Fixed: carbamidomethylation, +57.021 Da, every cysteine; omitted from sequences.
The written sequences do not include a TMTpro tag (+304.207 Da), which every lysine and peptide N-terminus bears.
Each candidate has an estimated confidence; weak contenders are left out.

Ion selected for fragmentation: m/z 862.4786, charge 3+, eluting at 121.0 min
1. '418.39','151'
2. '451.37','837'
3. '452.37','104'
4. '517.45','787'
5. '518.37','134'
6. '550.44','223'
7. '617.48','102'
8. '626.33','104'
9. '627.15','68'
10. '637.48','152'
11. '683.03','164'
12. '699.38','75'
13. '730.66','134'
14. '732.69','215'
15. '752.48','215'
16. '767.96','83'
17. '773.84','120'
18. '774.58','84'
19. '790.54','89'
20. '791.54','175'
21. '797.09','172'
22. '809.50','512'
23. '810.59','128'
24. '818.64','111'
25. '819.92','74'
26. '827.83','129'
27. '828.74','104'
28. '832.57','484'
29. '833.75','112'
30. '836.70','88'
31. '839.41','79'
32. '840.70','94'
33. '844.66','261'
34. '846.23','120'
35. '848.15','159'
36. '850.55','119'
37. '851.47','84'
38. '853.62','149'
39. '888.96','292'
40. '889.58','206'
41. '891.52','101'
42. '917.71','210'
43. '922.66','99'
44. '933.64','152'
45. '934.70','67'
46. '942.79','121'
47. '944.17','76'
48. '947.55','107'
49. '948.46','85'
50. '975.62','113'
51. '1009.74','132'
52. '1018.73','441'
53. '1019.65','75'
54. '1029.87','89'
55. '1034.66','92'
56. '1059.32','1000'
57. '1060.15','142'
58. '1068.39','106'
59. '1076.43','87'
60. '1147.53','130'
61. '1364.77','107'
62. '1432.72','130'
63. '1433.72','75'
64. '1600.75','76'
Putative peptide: LVPGFECSGIVEALGDSVK [99%]
Chemical formula: C103[13C]14H191N23[15N]4O35S; Monoisotopic mass: 2584.4068 Da; Intensity explained: 66%; Bond coverage: 14 of 18; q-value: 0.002; Protein: Vesicle amine transport 1-like (Vat1l, M0R3N4); Residues: 98-116; Observed mass: 2584.414 Da; Order not fixed by the main ion series: P3-F5, C7-G9
Peak annotations: b1 = 418.39 | y1 = 451.37 | y1 M+1 = 452.37 | b2 = 517.45 | b2 M+1 = 518.37 | y2 = 550.44 | b9-H2O²⁺ = 617.48 | b9²⁺ = 626.33 | y3 = 637.48 | b10²⁺ = 683.03 | b11²⁺ = 732.69 | y4 = 752.48 | a5 = 790.54 | y5-H2O = 791.54 | b12²⁺ = 797.09 | y5 = 809.50 | y5 M+1 = 810.59 | b5 = 818.64 | y13²⁺ = 819.92 | b13²⁺ = 832.57 | b14²⁺ = 888.96 | b15²⁺ = 917.71 | y6 = 922.66 | b6 = 947.55 | b17-H2O²⁺ = 1009.74 | b17²⁺ = 1018.73 | b18-H2O²⁺ = 1059.32 | b18²⁺ = 1068.39 | b10 = 1364.77

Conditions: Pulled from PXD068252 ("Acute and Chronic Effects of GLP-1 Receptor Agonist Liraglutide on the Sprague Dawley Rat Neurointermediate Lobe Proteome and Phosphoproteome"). The sample was prepared from Rattus norvegicus. Conditions of this sample: material: neurointermediate lobe of pituitary; strain: Sprague Dawley; fraction: 10. Protein cleavage by trypsin. Note that the data were acquired on Orbitrap Fusion Lumos with CID fragmentation. Fragment m/z values are accurate only to about 0.5.